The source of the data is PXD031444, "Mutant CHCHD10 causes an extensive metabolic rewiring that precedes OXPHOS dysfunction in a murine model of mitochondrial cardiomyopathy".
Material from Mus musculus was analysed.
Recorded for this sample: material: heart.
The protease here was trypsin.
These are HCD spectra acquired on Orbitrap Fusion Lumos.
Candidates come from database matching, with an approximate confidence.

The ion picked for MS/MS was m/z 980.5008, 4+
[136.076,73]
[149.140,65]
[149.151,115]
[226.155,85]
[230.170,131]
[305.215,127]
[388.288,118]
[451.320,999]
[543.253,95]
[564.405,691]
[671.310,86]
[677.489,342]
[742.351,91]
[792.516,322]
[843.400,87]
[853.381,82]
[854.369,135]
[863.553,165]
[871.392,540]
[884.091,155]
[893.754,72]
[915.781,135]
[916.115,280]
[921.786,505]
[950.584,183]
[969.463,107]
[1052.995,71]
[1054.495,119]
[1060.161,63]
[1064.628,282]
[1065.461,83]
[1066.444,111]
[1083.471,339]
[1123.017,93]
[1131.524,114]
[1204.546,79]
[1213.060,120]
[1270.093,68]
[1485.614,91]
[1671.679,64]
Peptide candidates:
* QREEQAEPDGTEDADK[TMTpro]SAYLM[Oxidation]GLNSADLLK[TMTpro] (almost certain, 99%)
Modified residues: a TMTpro tag on K16, oxidation on M21 and a TMTpro tag on K30 | Formula: C153[13C]14H270N40[15N]4O61S | Calculated mass: 3917.9450 Da | Explained intensity: 72% | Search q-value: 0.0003 | Source protein: Myosin-6 (Myh6, Q02566) | Position in protein: 369-398 | Precursor neutral mass: 3917.974 Da | Order not shown by the fragments: Q1-E4, P8-D9, G10-D13, A14-D15, K16-A18, L20-L23
Marked peaks: 136.076 (immonium Y), 305.215 (cleaved tag), 451.320 (y1), 543.253 (b4), 564.405 (y2), 671.310 (b5), 677.489 (y3), 742.351 (b6), 792.516 (y4), 843.400 (a7), 853.381 (b7-H2O), 854.369 (b7-NH3), 863.553 (y5), 871.392 (b7), 950.584 (y6), 1064.628 (y7), 1065.461 (b9-H2O), 1066.444 (b9-NH3), 1083.471 (b9), 1123.017 (b18-NH3++), 1131.524 (b18++), 1204.546 (b19-NH3++), 1213.060 (b19++), 1485.614 (b13), 1671.679 (b15)